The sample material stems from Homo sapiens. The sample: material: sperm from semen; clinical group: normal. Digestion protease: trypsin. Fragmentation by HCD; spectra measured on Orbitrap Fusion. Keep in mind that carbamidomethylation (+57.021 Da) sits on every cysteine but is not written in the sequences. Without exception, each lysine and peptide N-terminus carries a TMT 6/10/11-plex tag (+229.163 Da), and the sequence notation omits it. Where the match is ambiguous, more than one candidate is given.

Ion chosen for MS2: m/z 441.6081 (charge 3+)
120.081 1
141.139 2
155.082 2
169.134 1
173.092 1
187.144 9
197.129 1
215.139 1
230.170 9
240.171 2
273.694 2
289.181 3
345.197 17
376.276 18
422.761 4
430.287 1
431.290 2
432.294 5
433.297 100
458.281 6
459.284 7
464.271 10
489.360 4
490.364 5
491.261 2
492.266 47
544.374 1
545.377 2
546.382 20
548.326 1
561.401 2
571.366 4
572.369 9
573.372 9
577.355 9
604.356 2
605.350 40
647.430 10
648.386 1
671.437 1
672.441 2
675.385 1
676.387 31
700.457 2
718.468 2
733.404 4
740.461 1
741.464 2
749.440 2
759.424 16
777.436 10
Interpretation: DFIATLGK (99%)
Modified residues: only the fixed ones | Formula: C56[13C]8H105N11[15N]2O16 | Mass error: +1.0 ppm | Explained intensity: 81% | Cleavages seen: 7 of 7 | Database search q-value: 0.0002 | Protein's organism: Homo sapiens | Precursor neutral mass: 1321.802 Da | Residues whose order the peaks leave open: none
Peak identities: F immonium at 120.08, int(AT-H2O) at 155.08, int(AT) at 173.09, int(TL-CO) at 187.14, int(TL-H2O) at 197.13, int(TL) at 215.14, intact tag at 230.17, y3++ at 273.69, b1 at 345.20, y1 at 376.28, y2 at 433.30, a2 at 464.27, b2 at 492.27, y3 at 546.38, a3 at 577.36, b3 at 605.35, y4 at 647.43, b4 at 676.39, y5-H2O at 700.46, y5 at 718.47, a5 at 749.44, b5-H2O at 759.42, b5 at 777.44